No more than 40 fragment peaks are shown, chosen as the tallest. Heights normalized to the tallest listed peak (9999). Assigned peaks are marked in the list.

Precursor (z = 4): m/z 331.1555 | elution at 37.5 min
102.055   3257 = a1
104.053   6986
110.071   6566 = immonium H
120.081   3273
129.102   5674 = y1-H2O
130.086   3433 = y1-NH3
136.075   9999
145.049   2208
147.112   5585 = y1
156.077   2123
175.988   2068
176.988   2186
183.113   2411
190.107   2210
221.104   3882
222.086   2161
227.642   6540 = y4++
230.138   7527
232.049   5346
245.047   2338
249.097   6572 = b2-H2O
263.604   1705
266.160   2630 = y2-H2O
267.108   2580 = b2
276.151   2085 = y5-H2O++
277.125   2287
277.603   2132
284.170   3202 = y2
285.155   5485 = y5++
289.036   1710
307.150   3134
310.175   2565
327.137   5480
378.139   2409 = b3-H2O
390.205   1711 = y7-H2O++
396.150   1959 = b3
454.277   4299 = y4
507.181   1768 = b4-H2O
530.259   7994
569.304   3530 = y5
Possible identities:
* EHQ(deam)EEVDGLHK (firm, 99%)
Modified residues: deamidation on Q3 | Formula: C55H84N16O22 | Monoisotopic mass: 1320.5946 Da | Precursor mass error: -1.3 ppm | Bond coverage: 6 of 10 | Organism: Homo sapiens | Measured neutral mass: 1320.593 Da

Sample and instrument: The specimen is from Homo sapiens. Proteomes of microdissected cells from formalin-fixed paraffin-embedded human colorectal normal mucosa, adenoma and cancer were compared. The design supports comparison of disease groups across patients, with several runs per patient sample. Sample details: material: colorectal tissue, microdissected cells (FFPE); clinical group: normal mucosa. Digestion of the proteins employed trypsin. Fragmented using HCD.